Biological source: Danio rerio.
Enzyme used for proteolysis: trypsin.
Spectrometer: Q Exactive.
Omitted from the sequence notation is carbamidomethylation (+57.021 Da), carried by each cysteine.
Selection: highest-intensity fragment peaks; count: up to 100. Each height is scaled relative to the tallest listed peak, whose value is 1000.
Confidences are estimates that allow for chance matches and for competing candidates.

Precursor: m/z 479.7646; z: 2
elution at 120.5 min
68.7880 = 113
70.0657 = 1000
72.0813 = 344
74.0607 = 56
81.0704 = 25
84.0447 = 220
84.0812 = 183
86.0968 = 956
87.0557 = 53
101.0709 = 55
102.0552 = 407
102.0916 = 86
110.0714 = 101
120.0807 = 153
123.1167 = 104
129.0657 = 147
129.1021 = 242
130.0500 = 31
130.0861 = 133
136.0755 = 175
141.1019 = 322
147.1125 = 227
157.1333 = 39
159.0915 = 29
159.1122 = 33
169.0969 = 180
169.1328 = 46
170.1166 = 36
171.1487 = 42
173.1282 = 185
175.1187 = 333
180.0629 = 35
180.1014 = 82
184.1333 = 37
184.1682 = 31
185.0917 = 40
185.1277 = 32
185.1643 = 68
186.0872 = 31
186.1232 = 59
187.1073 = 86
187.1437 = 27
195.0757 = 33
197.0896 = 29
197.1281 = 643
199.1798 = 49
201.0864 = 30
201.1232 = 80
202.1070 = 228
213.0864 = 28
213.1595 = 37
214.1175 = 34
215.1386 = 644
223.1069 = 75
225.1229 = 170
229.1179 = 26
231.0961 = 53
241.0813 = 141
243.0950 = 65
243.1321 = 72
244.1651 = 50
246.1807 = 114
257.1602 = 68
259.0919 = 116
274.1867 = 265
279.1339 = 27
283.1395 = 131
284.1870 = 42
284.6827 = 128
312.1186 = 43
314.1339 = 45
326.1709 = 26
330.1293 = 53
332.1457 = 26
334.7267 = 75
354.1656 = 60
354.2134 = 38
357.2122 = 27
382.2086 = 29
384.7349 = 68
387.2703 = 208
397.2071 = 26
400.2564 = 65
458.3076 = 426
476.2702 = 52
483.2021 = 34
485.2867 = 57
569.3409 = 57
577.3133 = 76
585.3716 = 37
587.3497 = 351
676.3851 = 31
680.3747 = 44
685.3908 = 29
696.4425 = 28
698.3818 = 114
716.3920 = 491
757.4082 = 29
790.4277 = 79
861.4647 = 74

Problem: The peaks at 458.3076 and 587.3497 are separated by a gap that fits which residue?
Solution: Between the peaks lies a gap of 129.0421, matching glutamate (E), for which the residue mass is 129.0426.

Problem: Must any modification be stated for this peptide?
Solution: No, none to report.

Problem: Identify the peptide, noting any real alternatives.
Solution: EIEEALVR (secure)

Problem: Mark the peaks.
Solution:
V immonium: 72.0813
E-H2O immonium: 84.0447
L/I immonium: 86.0968
a1: 102.0552
y1: 175.1187
a2: 215.1386
b2-H2O: 225.1229
b2: 243.1321
y2-NH3: 257.1602
y2: 274.1867
int(EEA-H2O): 312.1186
int(EEA): 330.1293
b3-H2O: 354.1656
y3: 387.2703
y4: 458.3076
b4-H2O: 483.2021
y5-H2O: 569.3409
y5: 587.3497
y6-H2O: 698.3818
y6: 716.3920

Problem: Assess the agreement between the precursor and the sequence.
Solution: The expected m/z is 479.7638, making the error +1.6 ppm.

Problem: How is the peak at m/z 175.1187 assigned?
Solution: That peak, m/z 175.1187, is y1: the last residue (R), charge 1+.